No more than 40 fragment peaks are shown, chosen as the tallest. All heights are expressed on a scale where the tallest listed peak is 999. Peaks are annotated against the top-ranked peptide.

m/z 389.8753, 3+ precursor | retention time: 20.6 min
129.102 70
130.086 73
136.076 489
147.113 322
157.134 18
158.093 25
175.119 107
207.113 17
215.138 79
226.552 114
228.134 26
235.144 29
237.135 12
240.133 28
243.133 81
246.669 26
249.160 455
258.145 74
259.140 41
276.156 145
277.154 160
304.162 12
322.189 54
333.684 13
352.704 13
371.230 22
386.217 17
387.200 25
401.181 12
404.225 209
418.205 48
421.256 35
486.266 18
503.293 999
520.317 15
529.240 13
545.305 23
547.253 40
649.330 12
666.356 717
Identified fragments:
175.119 y1+
304.162 y2+
418.205 y3+
547.253 y4+
322.189 b3+
421.256 b4+
520.317 b5+
158.093 y1-NH3+
401.181 y3-NH3+
529.240 y4-H2O+
157.134 a2+
Putative peptide: ALHVVTENER (confidence 0.90)
PTMs: none; Formula: C49H82N16O17; Precursor error: -0.3 ppm; Share of listed intensity explained: 8%; Cleavages seen: 7 of 9; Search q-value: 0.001; Source protein: Galactokinase (Ferpe_0844, H9UBR7); Protein positions: 240-249

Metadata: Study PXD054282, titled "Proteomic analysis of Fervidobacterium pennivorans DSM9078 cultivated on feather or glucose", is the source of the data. This sample is of Fervidobacterium pennivorans DSM 9078 origin. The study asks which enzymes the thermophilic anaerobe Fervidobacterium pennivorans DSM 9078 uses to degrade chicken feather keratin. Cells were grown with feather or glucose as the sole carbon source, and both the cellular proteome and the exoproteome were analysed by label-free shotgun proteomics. Recorded for this sample: strain: DSM 9078; genome: CP003260. The proteins were cleaved with trypsin. Measured on Orbitrap Exploris 480.